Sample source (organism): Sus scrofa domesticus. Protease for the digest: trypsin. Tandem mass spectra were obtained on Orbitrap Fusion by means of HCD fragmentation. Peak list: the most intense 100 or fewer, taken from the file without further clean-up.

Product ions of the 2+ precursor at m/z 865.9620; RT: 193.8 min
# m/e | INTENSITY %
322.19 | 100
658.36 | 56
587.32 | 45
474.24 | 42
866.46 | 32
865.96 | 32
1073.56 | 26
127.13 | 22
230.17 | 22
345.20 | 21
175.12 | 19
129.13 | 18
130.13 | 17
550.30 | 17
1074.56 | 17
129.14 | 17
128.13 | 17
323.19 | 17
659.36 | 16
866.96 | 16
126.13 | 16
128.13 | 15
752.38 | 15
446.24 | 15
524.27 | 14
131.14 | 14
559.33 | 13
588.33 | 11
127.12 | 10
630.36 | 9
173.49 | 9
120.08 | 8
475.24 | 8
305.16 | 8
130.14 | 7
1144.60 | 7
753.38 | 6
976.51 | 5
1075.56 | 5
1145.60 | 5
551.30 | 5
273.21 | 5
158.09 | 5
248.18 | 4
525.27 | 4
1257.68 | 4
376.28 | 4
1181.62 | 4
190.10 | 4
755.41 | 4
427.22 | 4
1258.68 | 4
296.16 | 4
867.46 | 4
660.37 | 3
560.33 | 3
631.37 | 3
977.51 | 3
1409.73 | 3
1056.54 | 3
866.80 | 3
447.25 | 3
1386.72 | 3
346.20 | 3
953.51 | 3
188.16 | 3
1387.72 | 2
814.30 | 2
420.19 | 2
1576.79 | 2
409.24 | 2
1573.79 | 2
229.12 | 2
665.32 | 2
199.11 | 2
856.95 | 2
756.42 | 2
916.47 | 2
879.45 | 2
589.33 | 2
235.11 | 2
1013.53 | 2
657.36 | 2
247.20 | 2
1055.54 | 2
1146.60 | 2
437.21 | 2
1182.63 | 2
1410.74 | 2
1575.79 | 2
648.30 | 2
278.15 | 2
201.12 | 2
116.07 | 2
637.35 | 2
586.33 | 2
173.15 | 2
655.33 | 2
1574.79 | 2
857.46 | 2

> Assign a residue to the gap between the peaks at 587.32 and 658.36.
gap=71.04; residue=alanine (A); residue mass=71.04

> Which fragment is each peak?
322.19 y2, 658.36 b4, 587.32 b3, 474.24 b2, 866.46 precursor++ isotope, 865.96 precursor++, 1073.56 y9, 127.13 reporter ion, 230.17 intact tag, 345.20 b1, 175.12 y1, 129.13 reporter ion, 130.13 reporter ion, 550.30 y4, 1074.56 y9 isotope, 129.14 reporter ion, 128.13 reporter ion, 323.19 y2 isotope, 659.36 b4 isotope, 866.96 precursor++ 2nd isotope, 126.13 reporter ion, 128.13 reporter ion, 446.24 a2, 524.27 PPTLD internal, 131.14 reporter ion, 559.33 a3, 588.33 b3 isotope, 127.12 reporter ion, 630.36 a4, 120.08 imm F, 475.24 b2 isotope, 305.16 y2-NH3, 130.14 reporter ion, 1144.60 y10, 976.51 y8, 1075.56 y9 2nd isotope, 1145.60 y10 isotope, 551.30 y4 isotope, 158.09 y1-NH3, 525.27 PPTLD internal isotope, 1257.68 y11, 1181.62 b9, 755.41 b5, 427.22 PTLD internal, 1258.68 y11 isotope, 296.16 PPT internal, 867.46 precursor++ 3rd isotope, 660.37 b4 2nd isotope, 560.33 a3 isotope, 631.37 a4 isotope, 977.51 y8 isotope, 1409.73 b11, 1056.54 y9-NH3, 447.25 a2 isotope, 1386.72 y12, 346.20 b1 isotope, 953.51 b7, 1387.72 y12 isotope, 420.19 y3-NH3, 409.24 PPTL internal, 229.12 LD internal, 665.32 y5, 199.11 PT internal, 856.95 precursor-H2O++, 756.42 b5 isotope, 879.45 y7, 589.33 b3 2nd isotope, 1055.54 y9-H2O, 1146.60 y10 2nd isotope, 437.21 y3, 1182.63 b9 isotope, 1410.74 b11 isotope, 648.30 y5-NH3, 278.15 PPT-H2O internal, 201.12 LD-CO internal, 637.35 PPTLDL internal, 655.33 PTLDLD internal, 857.46 precursor-H2O++ isotope

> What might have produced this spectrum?
(tmt)-DELAPPTLDLDFR
Confidence: confident

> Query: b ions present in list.
b1, b2, b3, b4, b5, b7, b9 and b11.

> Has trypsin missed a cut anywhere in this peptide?
No site was missed.